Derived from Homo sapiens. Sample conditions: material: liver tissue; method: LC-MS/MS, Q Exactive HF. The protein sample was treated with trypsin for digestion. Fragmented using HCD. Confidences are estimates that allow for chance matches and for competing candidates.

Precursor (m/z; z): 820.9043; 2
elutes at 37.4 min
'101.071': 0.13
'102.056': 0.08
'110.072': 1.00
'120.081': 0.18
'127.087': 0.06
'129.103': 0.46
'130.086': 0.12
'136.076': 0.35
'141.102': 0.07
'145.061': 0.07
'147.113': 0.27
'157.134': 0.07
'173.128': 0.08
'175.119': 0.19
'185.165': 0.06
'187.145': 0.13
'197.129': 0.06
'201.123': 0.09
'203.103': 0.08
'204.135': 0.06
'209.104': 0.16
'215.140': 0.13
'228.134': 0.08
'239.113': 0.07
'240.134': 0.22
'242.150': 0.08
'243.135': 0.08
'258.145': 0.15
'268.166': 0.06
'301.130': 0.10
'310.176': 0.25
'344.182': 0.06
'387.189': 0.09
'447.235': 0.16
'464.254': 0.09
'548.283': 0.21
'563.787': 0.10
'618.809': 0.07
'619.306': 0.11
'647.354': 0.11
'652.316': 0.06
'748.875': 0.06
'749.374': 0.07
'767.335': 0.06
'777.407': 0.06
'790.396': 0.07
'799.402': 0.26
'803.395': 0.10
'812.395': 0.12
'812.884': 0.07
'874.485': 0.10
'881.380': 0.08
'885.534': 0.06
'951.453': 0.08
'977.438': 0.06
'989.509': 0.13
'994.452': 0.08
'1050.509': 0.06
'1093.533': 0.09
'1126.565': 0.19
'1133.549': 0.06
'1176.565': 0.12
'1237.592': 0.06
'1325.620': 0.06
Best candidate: [+43.0058]-TLEQHDNIVTHYK
Posterior probability: 0.99
Mods: carbamylation on the N-terminus | Precursor mass error: -0.8 ppm | Protein match: General vesicular transport factor p115 (USO1, O60763) | Neutral mass: 1639.794 Da | Order taken from the database: none
What each peak is:
* 101.071 = Imm-Q
* 102.056 = Imm-E
* 110.072 = Imm-H
* 129.103 = y1-H2O+
* 130.086 = y1-NH3+
* 136.076 = Imm-Y
* 145.061 = b1+
* 147.113 = y1+
* 173.128 = VT-CO internal
* 201.123 = VT internal
* 215.140 = LE-CO internal
* 228.134 = NI internal
* 239.113 = TH internal
* 240.134 = b2-H2O+
* 243.135 = LE internal
* 258.145 = b2+
* 301.130 = HY internal
* 310.176 = y2+
* 387.189 = b3+
* 447.235 = y3+
* 548.283 = y4+
* 563.787 = y9++
* 618.809 = y10-H2O++
* 619.306 = y10-NH3++
* 647.354 = y5+
* 652.316 = b5+
* 748.875 = y12++
* 749.374 = y12++ isotope
* 767.335 = b6+
* 812.395 = parent-NH3++
* 874.485 = y7+
* 881.380 = b7+
* 977.438 = b8-NH3+
* 989.509 = y8+
* 994.452 = b8+
* 1093.533 = b9+
* 1126.565 = y9+
* 1176.565 = b10-H2O+
* 1237.592 = y10-NH3+